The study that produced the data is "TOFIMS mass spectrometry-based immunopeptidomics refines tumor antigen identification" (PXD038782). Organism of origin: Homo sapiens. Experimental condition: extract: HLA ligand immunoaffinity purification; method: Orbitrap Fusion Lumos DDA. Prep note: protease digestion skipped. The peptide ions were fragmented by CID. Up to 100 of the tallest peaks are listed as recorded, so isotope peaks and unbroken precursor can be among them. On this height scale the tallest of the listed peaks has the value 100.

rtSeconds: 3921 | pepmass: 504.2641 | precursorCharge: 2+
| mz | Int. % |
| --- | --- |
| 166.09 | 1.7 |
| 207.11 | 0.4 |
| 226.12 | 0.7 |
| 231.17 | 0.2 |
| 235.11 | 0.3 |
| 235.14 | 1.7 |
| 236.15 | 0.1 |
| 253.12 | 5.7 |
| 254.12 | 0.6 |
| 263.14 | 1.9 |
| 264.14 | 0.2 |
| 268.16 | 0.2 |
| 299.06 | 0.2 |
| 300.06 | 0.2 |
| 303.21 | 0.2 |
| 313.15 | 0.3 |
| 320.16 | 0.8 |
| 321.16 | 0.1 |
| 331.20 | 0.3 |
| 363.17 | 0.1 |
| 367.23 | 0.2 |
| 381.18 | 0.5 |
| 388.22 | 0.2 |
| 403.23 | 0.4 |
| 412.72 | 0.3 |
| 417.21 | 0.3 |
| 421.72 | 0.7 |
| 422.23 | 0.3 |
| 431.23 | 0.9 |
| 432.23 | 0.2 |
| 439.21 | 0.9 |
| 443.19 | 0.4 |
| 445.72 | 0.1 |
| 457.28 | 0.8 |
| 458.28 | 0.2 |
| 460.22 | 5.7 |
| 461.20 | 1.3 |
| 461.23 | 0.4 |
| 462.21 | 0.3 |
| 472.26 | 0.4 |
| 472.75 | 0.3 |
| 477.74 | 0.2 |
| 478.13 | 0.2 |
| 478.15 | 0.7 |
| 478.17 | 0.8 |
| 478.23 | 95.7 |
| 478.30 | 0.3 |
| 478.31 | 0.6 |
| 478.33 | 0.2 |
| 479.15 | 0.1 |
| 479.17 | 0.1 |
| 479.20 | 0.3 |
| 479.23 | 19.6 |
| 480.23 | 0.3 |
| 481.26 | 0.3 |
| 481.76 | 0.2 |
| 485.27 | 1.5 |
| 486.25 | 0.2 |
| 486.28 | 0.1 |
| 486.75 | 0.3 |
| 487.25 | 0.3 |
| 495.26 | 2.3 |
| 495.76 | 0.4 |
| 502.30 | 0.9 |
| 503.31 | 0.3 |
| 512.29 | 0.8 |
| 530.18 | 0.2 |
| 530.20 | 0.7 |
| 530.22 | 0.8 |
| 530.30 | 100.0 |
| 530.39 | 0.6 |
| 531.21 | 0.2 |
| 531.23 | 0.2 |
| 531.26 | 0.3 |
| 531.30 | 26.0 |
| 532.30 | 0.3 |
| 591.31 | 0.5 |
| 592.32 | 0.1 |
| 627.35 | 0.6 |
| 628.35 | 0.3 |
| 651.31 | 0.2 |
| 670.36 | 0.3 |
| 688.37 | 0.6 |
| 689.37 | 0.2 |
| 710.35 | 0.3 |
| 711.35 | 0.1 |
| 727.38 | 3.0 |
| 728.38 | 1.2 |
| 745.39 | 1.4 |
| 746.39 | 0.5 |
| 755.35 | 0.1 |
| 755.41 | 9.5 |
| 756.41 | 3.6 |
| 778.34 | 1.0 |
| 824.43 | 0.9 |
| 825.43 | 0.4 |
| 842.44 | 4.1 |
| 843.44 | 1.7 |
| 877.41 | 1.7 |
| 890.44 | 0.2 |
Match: VYGPLPQSF (almost certain)
PTMs: none
Explained intensity: 79%
Bond coverage: 7 of 8
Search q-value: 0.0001
Neutral mass: 1006.514 Da
Order not shown by the fragments: V1-Y2
Matched peaks:
- y1, 166.09
- y2, 253.12
- y3, 381.18
- y4, 478.23
- y5, 591.31
- y6, 688.37
- y7, 745.39
- b2, 263.14
- b3, 320.16
- b4, 417.21
- b5, 530.30
- b6, 627.35
- b7, 755.41
- b8, 842.44
- y2-H2O, 235.11
- y3-H2O, 363.17
- y4-H2O, 460.22
- y4-NH3, 461.20
- y6-H2O, 670.36
- y7-H2O, 727.38
- y8-H2O, 890.44
- b5-H2O, 512.29
- b8-H2O, 824.43
- a2, 235.14
- a5, 502.30
- precursor-H2O^2, 495.26
- internal-PQ, 226.12
- internal-GPL, 268.16
- internal-PQS, 313.15
- internal-YGPL, 431.23
- a2 iso1, 236.15
- y2 iso1, 254.12
- b2 iso1, 264.14
- b3 iso1, 321.16
- internal-YGPL iso1, 432.23
- y4-H2O iso1, 461.23
- y4-NH3 iso1, 462.21
- precursor-H2O^2 iso1, 495.76
- a5 iso1, 503.31
- y5 iso1, 592.32
- b6 iso1, 628.35
- y6 iso1, 689.37
- y7-H2O iso1, 728.38
- y7 iso1, 746.39
- b7 iso1, 756.41
- b8-H2O iso1, 825.43
- b8 iso1, 843.44